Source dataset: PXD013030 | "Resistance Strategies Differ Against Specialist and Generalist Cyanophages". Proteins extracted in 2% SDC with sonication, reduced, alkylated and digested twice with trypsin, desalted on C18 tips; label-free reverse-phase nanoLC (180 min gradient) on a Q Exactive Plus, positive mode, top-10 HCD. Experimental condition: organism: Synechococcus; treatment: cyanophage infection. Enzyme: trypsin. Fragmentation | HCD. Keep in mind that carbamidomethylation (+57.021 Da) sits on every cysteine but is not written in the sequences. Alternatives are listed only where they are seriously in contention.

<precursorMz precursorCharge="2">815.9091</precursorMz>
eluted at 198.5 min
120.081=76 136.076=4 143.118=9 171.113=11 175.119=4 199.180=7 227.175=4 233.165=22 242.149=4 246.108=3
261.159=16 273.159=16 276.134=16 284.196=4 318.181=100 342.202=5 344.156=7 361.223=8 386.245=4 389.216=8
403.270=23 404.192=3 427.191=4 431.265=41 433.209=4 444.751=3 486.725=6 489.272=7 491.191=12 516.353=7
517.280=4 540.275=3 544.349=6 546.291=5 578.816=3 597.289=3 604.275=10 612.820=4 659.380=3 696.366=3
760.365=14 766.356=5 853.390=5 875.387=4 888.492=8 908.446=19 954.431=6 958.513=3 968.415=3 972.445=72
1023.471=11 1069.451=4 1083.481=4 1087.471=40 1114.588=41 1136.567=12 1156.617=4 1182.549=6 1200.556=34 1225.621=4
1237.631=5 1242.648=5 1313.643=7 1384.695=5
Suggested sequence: GLFIIDPDGVIM(ox)HST, firm
Mods: oxidation on M12
Theoretical neutral mass: 1629.8072 Da
Mass error: -2.2 ppm
Intensity explained: 75%
Cleavages seen: 10 of 14
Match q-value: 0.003
Order not shown by the fragments: G1-L2, G9-V10, H13-T15
Marked peaks: y3 at 344.156; y4 at 491.191; y5 at 604.275; y7 at 760.365; y8 at 875.387; y9 at 972.445; y9^2 at 486.725; y10 at 1087.471; y11 at 1200.556; y12 at 1313.643; b2 at 171.113; b3 at 318.181; b4 at 431.265; b5 at 544.349; b6 at 659.380; y4-CH4SO at 427.191; y5-CH4SO at 540.275; y7-CH4SO at 696.366; y9-CH4SO at 908.446; y9-H2O at 954.431; y10-CH4SO at 1023.471; y10-H2O at 1069.451; y11-H2O at 1182.549; a2 at 143.118; a4 at 403.270; a5 at 516.353; internal II-CO at 199.180; internal II at 227.175; internal LF-CO at 233.165; internal LF at 261.159; internal IID at 342.202; internal FIID at 489.272; imm F at 120.081